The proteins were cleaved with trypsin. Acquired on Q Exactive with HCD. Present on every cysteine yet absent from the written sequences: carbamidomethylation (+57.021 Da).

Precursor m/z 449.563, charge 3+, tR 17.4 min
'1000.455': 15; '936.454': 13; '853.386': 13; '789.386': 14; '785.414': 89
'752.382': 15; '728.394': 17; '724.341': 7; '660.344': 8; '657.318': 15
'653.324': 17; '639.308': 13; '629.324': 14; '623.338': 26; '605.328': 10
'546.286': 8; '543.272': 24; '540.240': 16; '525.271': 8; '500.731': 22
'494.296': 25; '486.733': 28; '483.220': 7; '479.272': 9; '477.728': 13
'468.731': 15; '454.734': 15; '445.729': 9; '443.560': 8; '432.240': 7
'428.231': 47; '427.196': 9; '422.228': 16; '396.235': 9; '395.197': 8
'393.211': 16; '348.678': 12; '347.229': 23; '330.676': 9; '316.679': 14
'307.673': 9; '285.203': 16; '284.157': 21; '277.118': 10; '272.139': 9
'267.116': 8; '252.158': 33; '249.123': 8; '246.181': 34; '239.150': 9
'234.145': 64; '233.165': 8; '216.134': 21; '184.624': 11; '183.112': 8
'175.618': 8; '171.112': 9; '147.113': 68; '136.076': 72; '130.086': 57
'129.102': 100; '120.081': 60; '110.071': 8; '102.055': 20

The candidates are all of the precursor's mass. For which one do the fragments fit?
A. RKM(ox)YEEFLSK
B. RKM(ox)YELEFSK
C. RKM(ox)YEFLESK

A

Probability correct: 99%
Matched peaks:
imm E: 102.055
imm F: 120.081
y1-H2O: 129.102
y1-NH3: 130.086
imm Y: 136.076
y1: 147.113
y2-H2O: 216.134
y2: 234.145
internal EF-CO: 249.123
internal EF: 277.118
b2: 285.203
y3: 347.229
b6^2: 427.196
precursor-CH4SO^3: 428.231
b3: 432.240
precursor-H2O^3: 443.560
y4: 494.296
b7^2: 500.731
y5-H2O: 605.328
y5: 623.338
b5-CH4SO: 660.344
b5: 724.341
y6: 752.382
b6-CH4SO: 789.386
b6: 853.386
b7-CH4SO: 936.454
b7: 1000.455